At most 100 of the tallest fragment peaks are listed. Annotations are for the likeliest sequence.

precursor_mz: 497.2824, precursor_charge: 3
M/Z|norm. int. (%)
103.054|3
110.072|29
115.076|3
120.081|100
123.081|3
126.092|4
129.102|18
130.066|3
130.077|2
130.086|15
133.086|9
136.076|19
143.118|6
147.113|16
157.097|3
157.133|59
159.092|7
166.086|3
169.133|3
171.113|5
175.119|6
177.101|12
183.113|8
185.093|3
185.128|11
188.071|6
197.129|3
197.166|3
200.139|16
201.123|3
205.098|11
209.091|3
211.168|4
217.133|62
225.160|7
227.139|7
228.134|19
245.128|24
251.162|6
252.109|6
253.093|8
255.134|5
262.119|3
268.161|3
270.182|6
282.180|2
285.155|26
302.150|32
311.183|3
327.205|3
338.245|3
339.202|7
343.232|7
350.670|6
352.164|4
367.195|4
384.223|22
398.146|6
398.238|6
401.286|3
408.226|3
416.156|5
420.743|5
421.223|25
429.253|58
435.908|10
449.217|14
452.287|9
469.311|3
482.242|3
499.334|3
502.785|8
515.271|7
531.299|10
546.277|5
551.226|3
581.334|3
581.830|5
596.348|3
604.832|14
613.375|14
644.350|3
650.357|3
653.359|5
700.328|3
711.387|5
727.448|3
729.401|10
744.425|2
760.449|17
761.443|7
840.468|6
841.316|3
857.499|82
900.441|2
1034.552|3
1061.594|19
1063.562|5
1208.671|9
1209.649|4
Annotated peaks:
147.113,y1 +K
343.232,y3 +PV
499.334,y4 +R
613.375,y5 +N
760.449,y6 +F
857.499,y7 +P
502.785,y8 2+ +F
1061.594,y9 +G
531.299,y9 2+
1208.671,y10 +F
604.832,y10 2+
653.359,y11 2+ +P
435.908,y11 3+
185.128,b2 +AL
282.180,b3 +P
429.253,b4 +F
129.102,y1-H2O
130.086,y1-NH3
596.348,y5-NH3
840.468,y7-NH3
420.743,y7-NH3 2+
157.133,a2
169.133,int(PV-CO)
177.101,int(FG-CO)
197.129,int(PV)
205.098,int(FG)
217.133,int(PF-CO)
245.128,int(PF)
262.119,int(FN)
302.150,int(PFG)
352.164,int(FGF)
449.217,int(PFGF)
515.271,int(PFNR)
120.081,immonium F
Possible peptides:
* ALPFGFPFNRPVK - 99%
Modifications: none
Formula: C74H108N18O15
Bond coverage: 10 of 12
Source protein: Larval serum protein 2 (Lsp2, Q24388)
Protein positions: 662-674
Termini: one end was not made by the enzyme
Residues whose order the peaks leave open: A1-L2, P11-V12

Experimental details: Sample: Drosophila melanogaster. Sample conditions: material: larval hemolymph; genotype: fat body Mgat2-V5-TurboID (Golgi-targeted); treatment: wing disc ablation. The sample was digested using trypsin. Recorded with HCD fragmentation (instrument: Q Exactive).